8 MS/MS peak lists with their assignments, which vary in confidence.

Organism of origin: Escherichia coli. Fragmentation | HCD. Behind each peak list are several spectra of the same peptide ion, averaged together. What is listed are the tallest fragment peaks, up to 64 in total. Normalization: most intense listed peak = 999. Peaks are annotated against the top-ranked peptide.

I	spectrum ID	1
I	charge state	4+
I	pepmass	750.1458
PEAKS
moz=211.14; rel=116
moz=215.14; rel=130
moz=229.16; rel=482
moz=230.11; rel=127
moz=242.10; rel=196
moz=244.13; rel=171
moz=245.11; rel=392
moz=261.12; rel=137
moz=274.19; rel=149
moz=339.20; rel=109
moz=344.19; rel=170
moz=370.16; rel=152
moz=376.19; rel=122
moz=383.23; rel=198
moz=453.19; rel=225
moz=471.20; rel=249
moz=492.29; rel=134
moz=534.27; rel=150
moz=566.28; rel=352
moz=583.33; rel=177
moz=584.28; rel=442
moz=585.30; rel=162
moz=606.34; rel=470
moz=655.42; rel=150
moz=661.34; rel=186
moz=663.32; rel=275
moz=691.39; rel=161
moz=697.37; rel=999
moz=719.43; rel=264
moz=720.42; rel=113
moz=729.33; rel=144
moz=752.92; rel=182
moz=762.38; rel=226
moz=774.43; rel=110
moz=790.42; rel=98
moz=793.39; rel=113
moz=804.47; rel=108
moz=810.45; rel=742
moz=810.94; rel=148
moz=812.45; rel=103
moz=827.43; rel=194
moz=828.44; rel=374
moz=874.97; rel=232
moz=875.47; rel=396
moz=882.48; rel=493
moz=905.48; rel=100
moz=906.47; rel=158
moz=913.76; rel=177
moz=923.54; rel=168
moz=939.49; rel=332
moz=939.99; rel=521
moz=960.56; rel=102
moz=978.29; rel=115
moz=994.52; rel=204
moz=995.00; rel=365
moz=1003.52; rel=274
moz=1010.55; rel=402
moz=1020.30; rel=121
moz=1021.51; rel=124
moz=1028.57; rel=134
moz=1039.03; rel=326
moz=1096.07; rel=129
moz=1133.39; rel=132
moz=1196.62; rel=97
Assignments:
661.34,y(5)
691.39,b(7)
774.43,y(6)
804.47,b(8)
905.48,y(7)
960.56,b(10)
Candidates:
* HGIVLGNLVGLIDSDYQGQLMISVWNR	weak, 60%
* other	weak, 40%

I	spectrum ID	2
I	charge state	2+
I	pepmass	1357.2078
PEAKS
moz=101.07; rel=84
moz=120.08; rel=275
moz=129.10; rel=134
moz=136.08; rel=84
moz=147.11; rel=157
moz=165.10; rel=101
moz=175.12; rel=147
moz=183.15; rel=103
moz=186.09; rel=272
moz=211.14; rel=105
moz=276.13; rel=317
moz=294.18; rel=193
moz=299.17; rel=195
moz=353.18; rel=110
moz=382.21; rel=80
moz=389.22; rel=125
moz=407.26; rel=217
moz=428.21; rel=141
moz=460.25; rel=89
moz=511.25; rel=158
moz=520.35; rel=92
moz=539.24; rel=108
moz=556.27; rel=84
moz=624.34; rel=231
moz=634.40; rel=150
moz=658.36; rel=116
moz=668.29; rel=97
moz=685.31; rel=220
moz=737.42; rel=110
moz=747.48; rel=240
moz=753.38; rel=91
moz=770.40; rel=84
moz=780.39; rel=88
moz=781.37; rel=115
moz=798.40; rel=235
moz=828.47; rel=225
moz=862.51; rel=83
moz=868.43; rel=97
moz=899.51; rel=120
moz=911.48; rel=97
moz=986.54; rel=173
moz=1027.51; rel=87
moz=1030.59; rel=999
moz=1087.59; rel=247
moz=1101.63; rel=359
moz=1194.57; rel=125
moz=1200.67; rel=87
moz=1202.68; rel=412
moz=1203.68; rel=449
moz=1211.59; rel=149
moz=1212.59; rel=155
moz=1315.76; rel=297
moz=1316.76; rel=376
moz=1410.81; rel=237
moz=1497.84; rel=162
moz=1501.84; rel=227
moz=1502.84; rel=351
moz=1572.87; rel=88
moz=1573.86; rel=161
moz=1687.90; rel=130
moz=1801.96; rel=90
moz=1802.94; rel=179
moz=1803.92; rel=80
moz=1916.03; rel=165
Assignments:
101.07,immonium Q
120.08,immonium F
129.10,y(1)-H2O
147.11,y(1)
186.09,b(2)
294.18,y(2)
299.17,b(3)
407.26,y(3)
428.21,b(4)
511.25,int(PADLN)
520.35,y(4)
539.24,b(5)-NH3
556.27,b(5)
624.34,int(PADLNI)
634.40,y(5)
668.29,b(6)-NH3
685.31,b(6)
747.48,y(6)
770.40,a(7)
780.39,b(7)-H2O
781.37,b(7)-NH3
798.40,b(7)
862.51,y(7)
911.48,b(8)
1030.59,y(9)
1101.63,y(10)
1194.57,b(11)-H2O
1202.68,y(11)
1203.68,y(11) M+1
1315.76,y(12)
1316.76,y(12) M+1
1501.84,y(13)
1502.84,y(13) M+1
1572.87,y(14)
1573.86,y(14) M+1
1687.90,y(15)
1802.94,y(16)
1916.03,y(17)
Candidates:
* GQLEQEILDN(deam)AWLTAPADLNILFK	very strong, 99%
Modifications: deamidation on N10 | Formula: C124H193N29O39 | Monoisotopic mass: 2712.4010 Da | Source protein: UPF0301 protein YqgE (yqgE, P0A8W5) | Organism: Escherichia coli

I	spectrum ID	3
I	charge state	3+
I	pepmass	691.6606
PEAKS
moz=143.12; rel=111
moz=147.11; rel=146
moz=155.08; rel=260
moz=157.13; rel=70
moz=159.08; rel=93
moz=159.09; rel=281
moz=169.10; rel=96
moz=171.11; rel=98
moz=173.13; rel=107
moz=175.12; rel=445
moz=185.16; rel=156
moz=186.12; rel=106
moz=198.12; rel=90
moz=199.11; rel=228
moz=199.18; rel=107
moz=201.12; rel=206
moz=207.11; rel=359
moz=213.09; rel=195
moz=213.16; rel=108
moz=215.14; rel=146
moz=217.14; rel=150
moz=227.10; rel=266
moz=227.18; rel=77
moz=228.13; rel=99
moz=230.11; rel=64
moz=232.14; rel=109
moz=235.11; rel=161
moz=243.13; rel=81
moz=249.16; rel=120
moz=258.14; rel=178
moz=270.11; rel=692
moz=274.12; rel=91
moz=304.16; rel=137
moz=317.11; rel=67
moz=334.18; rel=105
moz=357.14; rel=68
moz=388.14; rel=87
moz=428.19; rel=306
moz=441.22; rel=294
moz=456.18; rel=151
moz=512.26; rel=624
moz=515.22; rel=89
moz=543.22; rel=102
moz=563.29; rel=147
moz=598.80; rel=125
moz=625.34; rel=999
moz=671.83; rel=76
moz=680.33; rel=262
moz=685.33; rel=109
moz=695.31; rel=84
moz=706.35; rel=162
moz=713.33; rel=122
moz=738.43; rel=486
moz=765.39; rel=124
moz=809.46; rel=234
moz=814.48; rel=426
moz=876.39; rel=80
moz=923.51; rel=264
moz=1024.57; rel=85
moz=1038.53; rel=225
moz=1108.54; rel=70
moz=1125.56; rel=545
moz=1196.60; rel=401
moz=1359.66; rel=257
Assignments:
143.12,int(GI-CO)
155.08,b(2)
159.08,int(AS)
159.09,immonium W
171.11,int(GI)
175.12,y(1)
199.18,int(IL-CO)
207.11,int(YA-CO)
213.09,int(PD)
227.18,int(IL)
235.11,int(YA)
258.14,int(SGI)
270.11,b(3)
274.12,int(WS)
304.16,y(2)
334.18,int(GIY)
428.19,a(4)
441.22,y(3)
456.18,b(4)
512.26,y(4)
515.22,a(5)
543.22,b(5)
625.34,y(5)
671.83,y(12)-H2O^2+
685.33,a(7)
695.31,b(7)-H2O
713.33,b(7)
738.43,y(6)
809.46,y(7)
876.39,b(8)
1108.54,y(10)-H2O
Candidates:
* GPDWSGIYASDN(deam)AILAHER	very strong, 99%
Modifications: deamidation on N12 | Formula: C91H133N25O31 | Monoisotopic mass: 2071.9599 Da | Source protein: Asparagine synthetase B [glutamine-hydrolyzing] (asnB, P22106) | Organism: Escherichia coli

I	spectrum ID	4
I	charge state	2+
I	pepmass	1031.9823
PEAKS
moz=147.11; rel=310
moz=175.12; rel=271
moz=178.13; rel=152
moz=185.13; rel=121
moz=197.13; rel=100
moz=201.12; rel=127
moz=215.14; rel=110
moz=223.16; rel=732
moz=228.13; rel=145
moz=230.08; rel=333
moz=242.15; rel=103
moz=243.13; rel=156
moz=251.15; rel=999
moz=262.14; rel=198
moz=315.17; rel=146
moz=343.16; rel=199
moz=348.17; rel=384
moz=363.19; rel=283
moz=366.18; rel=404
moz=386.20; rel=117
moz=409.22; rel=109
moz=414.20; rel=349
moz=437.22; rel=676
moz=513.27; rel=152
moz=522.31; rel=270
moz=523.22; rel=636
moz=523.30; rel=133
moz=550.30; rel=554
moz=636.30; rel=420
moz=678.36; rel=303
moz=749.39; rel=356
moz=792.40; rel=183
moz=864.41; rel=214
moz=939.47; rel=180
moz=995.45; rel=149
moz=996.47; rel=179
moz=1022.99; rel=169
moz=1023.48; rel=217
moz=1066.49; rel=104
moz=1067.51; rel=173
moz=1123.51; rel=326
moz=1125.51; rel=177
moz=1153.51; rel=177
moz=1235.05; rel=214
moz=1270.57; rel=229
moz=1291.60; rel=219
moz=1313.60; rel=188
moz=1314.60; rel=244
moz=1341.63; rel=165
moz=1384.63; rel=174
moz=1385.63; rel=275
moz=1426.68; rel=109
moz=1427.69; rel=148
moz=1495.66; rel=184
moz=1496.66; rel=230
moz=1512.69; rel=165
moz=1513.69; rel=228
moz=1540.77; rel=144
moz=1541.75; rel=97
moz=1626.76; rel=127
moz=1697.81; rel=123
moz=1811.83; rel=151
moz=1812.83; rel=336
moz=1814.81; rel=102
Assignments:
147.11,y(1)
185.13,int(AI)
223.16,a(2)
242.15,int(IQ)
251.15,b(2)
262.14,y(2)
348.17,b(3)-H2O
363.19,y(3)
366.18,b(3)
409.22,a(4)
437.22,b(4)
522.31,a(5)
523.22,y(4)
523.30,a(5) M+1
550.30,b(5)
636.30,y(5)
678.36,b(6)
749.39,y(6)
864.41,y(7)
995.45,y(8)
996.47,y(8) M+1
1022.99,precursor-H2O^2+
1023.48,precursor-NH3^2+
1066.49,y(9)
1123.51,y(10)
1270.57,y(11)
1314.60,b(12)
1385.63,y(12)
1427.69,b(13)
1495.66,y(13)-H2O
1496.66,y(13)-NH3
1513.69,y(13)
1540.77,b(14)
1541.75,b(14) M+1
1626.76,y(14)
1697.81,y(15)
1812.83,y(16)
Candidates:
* HLDAIQN(deam)FGAMDILC(cam)TDK	very strong, 99%
Modifications: deamidation on N7 and carbamidomethylation on C15 | Formula: C88H139N23O30S2 | Monoisotopic mass: 2061.9500 Da | Source protein: Magnesium-transporting ATPase, P-type 1 (mgtA, P0ABB8) | Organism: Escherichia coli

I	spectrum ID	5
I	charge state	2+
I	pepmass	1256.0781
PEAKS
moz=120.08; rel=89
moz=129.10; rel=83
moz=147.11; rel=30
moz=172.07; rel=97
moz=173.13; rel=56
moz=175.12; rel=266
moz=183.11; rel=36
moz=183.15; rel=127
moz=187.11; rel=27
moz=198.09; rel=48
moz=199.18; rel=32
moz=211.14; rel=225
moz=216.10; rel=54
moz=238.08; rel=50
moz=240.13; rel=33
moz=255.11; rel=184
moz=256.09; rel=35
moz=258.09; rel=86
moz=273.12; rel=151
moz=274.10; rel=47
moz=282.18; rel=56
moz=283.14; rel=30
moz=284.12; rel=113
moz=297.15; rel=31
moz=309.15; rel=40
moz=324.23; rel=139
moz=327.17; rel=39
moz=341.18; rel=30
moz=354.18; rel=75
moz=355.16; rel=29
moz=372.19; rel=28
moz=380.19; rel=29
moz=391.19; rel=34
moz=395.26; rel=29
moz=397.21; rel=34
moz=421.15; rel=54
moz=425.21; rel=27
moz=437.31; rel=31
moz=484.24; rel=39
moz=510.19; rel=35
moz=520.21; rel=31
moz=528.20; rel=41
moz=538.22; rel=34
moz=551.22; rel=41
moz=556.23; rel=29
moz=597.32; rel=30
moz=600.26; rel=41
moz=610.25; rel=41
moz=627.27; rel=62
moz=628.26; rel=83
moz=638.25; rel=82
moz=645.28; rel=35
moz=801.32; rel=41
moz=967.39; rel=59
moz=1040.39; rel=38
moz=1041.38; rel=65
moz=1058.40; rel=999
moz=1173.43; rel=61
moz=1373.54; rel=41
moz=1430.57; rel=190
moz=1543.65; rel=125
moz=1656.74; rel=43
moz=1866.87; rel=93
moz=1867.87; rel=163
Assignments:
172.07,b(2)
175.12,y(1)
183.15,int(PL-CO)
187.11,int(VS)
198.09,int(NT-H2O)
211.14,int(PL)
216.10,int(NT)
255.11,b(3)-H2O
256.09,b(3)-NH3
258.09,int(PC(cam))
273.12,b(3)
274.10,int(SDA)
282.18,int(APL)
284.12,int(DAP)
324.23,int(PLI)
354.18,b(4)-H2O
355.16,b(4)-NH3
372.19,b(4)
391.19,y(3)
395.26,int(APLI)
397.21,int(DAPL)
421.15,int(PC(cam)Y)
437.31,int(PLII)
551.22,y(4)
556.23,b(6)-H2O
627.27,b(7)-H2O
628.26,b(7)-NH3
638.25,y(5)
645.28,b(7)
801.32,y(6)
1040.39,y(8)-H2O
1041.38,y(8)-NH3
1058.40,y(8)
1173.43,y(9)
1373.54,y(11)
1430.57,y(12)
1543.65,y(13)
1656.74,y(14)
1866.87,y(16)
1867.87,y(16) M+1
Candidates:
* GNTVSDAPLIIGSLDPC(cam)YSC(cam)TDR	very strong, 99%
Modifications: carbamidomethylation on C17 and carbamidomethylation on C20 | Formula: C104H167N29O39S2 | Monoisotopic mass: 2510.1417 Da

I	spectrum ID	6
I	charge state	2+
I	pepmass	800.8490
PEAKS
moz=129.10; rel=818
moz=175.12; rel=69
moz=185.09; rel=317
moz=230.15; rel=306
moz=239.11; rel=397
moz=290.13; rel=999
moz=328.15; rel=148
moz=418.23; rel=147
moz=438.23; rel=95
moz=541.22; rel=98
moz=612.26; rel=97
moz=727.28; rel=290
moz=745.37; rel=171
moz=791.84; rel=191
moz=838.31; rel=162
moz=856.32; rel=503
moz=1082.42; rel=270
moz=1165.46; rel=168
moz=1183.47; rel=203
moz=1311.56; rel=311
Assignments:
185.09,int(PS)
230.15,int(TK)
239.11,b(2)
290.13,y(3)
328.15,int(PET)
418.23,y(4)
541.22,b(5)
612.26,b(6)
727.28,b(7)
745.37,y(7)
791.84,precursor-H2O^2+
838.31,b(8)-H2O
856.32,b(8)
1082.42,b(10)
1165.46,b(11)-H2O
1183.47,b(11)
1311.56,b(12)
Candidates:
* HTGNMADEPETKPSS	very strong, 99%
Modifications: none | Formula: C64H101N19O27S | Monoisotopic mass: 1599.6835 Da | Source protein: Glutathione-regulated potassium-efflux system protein KefC (kefC, P03819) | Organism: Escherichia coli

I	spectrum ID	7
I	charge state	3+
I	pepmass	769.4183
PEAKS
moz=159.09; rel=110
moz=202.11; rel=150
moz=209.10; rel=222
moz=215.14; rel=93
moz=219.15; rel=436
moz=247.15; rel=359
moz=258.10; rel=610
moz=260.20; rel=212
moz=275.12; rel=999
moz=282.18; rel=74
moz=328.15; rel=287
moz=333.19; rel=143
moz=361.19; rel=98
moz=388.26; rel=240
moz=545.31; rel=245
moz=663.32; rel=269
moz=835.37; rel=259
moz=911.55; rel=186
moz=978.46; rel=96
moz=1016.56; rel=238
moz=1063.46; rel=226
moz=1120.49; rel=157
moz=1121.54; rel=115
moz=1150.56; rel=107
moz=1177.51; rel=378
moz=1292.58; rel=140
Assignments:
260.20,y(2)
275.12,b(2)
282.18,int(PIA)
328.15,b(3)-H2O
388.26,y(4)
911.55,y(9)
1016.56,y(19)^2+
Candidates:
* HHALFLGRGDQYPIALEGALK	weak, 60%
* other	weak, 40%

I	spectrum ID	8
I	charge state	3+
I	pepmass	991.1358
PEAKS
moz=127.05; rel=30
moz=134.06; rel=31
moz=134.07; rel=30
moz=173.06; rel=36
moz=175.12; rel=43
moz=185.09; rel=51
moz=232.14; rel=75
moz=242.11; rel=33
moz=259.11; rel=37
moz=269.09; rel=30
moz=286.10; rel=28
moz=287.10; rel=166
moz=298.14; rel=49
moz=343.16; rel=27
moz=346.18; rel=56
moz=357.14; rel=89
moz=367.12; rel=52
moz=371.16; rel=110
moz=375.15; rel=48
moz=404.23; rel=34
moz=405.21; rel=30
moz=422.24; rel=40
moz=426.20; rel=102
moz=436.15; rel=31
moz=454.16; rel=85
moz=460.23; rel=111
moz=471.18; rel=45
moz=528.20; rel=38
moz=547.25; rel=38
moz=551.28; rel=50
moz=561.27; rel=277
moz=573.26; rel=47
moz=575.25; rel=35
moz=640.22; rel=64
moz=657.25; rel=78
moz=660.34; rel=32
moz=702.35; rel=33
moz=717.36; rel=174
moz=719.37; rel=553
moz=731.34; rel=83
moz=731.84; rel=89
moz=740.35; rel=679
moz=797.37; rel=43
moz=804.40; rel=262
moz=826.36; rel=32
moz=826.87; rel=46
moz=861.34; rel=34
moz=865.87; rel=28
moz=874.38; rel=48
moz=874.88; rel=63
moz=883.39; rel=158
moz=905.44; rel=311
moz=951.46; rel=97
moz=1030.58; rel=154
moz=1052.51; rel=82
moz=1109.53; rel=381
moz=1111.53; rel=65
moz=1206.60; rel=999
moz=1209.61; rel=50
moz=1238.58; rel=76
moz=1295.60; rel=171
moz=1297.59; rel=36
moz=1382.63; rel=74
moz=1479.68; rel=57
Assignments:
173.06,int(N(deam)G)
175.12,y(1)
185.09,int(PS)
232.14,y(2)
242.11,int(PSG)
287.10,int(N(deam)GN)
346.18,y(3)
371.16,int(PSGE)
460.23,y(4)
561.27,y(5)
575.25,int(PSGEGF)
660.34,y(6)
717.36,y(7)
731.34,y(15)-H2O^2+
731.84,y(15)-NH3^2+
740.35,y(15)^2+
797.37,y(16)^2+
804.40,y(8)
874.38,y(18)-H2O^2+
874.88,y(18)-NH3^2+
883.39,y(18)^2+
905.44,y(9)
1052.51,y(10)
1109.53,y(11)
1238.58,y(12)
1295.60,y(13)
1382.63,y(14)
1479.68,y(15)
Candidates:
* GLNFAVQYQGKN(deam)GNPSGEGFTSGVTNNGR	moderate, 70%
* GLNFAVQYQGKNGN(deam)PSGEGFTSGVTNNGR	very weak, 15%
* GLN(deam)FAVQYQGKNGNPSGEGFTSGVTNNGR	very weak, 15%
Source protein: Outer membrane porin C (ompC, P06996) | Organism: Escherichia coli